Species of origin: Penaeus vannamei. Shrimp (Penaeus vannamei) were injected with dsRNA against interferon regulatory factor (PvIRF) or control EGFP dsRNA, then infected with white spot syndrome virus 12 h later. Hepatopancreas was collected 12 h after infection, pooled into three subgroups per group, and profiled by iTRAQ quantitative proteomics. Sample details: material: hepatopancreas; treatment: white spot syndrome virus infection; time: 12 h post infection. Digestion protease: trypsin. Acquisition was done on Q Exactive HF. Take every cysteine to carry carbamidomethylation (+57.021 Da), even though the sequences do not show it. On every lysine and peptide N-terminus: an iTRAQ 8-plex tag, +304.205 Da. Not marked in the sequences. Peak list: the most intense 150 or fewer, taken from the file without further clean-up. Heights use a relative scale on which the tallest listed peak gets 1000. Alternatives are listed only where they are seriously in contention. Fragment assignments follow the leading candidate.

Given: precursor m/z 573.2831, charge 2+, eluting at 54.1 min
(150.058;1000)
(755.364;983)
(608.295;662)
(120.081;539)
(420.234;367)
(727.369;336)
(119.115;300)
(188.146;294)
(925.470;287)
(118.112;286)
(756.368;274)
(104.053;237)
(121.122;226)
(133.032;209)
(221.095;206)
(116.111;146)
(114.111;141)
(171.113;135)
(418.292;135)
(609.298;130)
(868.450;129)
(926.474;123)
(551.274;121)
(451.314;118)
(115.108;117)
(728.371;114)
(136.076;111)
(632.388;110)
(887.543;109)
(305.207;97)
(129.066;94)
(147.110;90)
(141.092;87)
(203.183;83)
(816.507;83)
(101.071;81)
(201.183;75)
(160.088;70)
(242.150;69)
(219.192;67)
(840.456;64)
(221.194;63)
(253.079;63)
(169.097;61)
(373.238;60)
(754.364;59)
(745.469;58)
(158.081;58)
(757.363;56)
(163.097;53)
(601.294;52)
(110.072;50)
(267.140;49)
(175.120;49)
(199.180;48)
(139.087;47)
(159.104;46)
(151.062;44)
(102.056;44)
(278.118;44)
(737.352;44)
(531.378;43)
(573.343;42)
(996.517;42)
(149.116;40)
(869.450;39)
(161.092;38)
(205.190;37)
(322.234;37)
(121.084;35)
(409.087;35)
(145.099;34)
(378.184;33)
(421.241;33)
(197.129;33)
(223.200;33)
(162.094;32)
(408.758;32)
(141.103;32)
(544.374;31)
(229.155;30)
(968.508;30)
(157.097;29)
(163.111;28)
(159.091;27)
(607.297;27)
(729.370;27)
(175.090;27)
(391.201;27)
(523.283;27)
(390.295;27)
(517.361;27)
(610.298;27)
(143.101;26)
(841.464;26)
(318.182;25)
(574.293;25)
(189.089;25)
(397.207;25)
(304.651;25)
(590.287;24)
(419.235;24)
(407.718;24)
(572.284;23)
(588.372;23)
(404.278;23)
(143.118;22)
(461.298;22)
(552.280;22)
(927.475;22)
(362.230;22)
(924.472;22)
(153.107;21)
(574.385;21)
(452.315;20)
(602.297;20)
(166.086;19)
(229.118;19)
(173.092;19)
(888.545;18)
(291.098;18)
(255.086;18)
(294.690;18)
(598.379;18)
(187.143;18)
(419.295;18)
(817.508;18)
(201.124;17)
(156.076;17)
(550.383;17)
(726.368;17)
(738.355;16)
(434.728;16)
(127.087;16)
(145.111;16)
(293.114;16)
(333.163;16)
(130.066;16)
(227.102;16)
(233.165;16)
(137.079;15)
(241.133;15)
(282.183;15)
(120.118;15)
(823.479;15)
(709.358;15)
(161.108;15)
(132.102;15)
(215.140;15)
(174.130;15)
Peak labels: y1 +M (150.058) | y2 +A (221.095) | y3 +G (278.118) | y4 +L (391.201) | b1 +D (420.234) | b2 +M (551.274) | b3 +G (608.295) | b4 +F (755.364) | b5 +L (868.450) | b6 +G (925.470) | b7 +A (996.517) | b3-H2O (590.287) | b4-H2O (737.352) | a2 (523.283) | a4 (727.369) | a5 (840.456) | a7 (968.508) | internal-GA-CO (101.071) | internal-GA (129.066) | internal-LG-CO (143.118) | internal-LG (171.113) | internal-LGA (242.150) | internal-GFL (318.182) | imm(M) (104.053) | reporter (114.111) | reporter (115.108) | reporter (116.111) | reporter (118.112) | reporter (119.115) | reporter (120.118) | reporter (121.122) | y1 isotope (151.062) | b1 isotope (421.241) | b2 isotope (552.280) | b3 isotope (609.298) | b3 2nd isotope (610.298) | a4 isotope (728.371) | a4 2nd isotope (729.370) | b4-H2O isotope (738.355) | b4 isotope (756.368) | a5 isotope (841.464) | b5 isotope (869.450) | b6 isotope (926.474) | b6 2nd isotope (927.475)
Top hit: DMGFLGAM, probability 0.99
Modified residues: only the fixed ones
Calculated monoisotopic mass: 1144.5564 Da
Bonds covered: 7 of 7
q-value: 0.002
Observed mass: 1144.552 Da
Termini: one end was not made by the enzyme